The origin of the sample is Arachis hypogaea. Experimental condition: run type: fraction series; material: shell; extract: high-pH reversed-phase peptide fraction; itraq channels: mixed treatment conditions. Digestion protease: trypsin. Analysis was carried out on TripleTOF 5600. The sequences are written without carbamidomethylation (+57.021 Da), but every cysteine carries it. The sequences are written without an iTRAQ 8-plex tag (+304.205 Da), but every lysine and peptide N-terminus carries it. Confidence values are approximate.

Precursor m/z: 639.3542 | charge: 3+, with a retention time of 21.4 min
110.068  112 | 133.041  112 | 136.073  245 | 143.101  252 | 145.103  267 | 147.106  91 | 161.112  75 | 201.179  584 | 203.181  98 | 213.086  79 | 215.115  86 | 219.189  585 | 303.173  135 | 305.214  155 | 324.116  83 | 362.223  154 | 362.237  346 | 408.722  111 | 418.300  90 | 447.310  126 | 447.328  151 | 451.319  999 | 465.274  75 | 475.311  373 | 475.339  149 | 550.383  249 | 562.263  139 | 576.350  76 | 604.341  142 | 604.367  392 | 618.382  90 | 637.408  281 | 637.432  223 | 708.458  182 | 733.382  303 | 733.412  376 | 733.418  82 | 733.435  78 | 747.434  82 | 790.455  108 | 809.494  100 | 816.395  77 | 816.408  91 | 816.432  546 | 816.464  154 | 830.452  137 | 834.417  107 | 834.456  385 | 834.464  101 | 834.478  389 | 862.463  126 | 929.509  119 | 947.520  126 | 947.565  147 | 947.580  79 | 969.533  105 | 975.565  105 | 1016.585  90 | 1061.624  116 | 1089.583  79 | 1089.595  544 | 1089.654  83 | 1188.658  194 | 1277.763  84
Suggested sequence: GIEETICTASVK
Reliability: very high, 99%
Chemical formula: C68[13C]14H142N20[15N]2O27S
Calculated mass: 1915.0546 Da
Cleavages seen: 11 of 11
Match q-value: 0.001
Observed mass: 1915.041 Da
Assigned peaks:
* 305.214 = intact tag
* 362.237 = b1
* 447.328 = a2
* 451.319 = y1
* 475.311 = b2
* 550.383 = y2
* 604.367 = b3
* 637.408 = y3
* 708.458 = y4
* 733.412 = b4
* 809.494 = y5
* 816.432 = b5-H2O
* 834.456 = b5
* 929.509 = b6-H2O
* 947.520 = b6
* 969.533 = y6